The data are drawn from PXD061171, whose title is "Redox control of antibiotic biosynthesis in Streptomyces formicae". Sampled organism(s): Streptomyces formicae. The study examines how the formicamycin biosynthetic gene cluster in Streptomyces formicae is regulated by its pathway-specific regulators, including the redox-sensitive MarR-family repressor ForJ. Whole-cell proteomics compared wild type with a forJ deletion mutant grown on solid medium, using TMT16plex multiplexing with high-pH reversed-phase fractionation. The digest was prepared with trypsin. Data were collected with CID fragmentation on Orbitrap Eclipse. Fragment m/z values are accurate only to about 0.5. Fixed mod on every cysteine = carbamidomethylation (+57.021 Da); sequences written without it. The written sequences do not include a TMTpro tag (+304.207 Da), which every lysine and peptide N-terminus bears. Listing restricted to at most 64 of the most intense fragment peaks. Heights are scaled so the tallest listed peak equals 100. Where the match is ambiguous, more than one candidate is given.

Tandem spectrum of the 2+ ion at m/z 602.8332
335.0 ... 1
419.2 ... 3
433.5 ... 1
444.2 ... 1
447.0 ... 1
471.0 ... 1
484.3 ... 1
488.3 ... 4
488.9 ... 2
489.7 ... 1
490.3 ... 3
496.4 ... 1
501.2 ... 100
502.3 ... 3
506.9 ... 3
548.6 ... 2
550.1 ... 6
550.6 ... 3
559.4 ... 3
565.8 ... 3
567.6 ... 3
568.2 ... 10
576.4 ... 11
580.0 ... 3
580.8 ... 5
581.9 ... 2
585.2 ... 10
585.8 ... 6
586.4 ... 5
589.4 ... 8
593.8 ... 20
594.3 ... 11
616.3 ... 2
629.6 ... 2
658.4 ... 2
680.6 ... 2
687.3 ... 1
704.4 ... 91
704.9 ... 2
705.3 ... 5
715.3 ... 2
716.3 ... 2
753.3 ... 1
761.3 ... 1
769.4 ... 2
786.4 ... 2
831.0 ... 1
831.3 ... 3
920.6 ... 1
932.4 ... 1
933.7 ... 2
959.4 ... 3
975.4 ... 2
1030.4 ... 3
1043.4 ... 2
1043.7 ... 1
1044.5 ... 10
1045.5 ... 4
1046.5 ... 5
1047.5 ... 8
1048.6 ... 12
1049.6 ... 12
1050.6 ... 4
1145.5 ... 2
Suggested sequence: NAVDGPTAR
P(correct): 99%
PTMs: only the fixed ones; Theoretical neutral mass: 1203.6532 Da; Share of listed intensity explained: 55%; Bond coverage: 6 of 8; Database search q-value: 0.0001; Precursor neutral mass: 1203.652 Da
Matched peaks: 419.2 is b1, 490.3 is b2, 501.2 is y5, 502.3 is y5 isotope, 589.4 is b3, 593.8 is p-H2O++, 704.4 is b4, 786.4 is y8, 959.4 is b7, 1030.4 is b8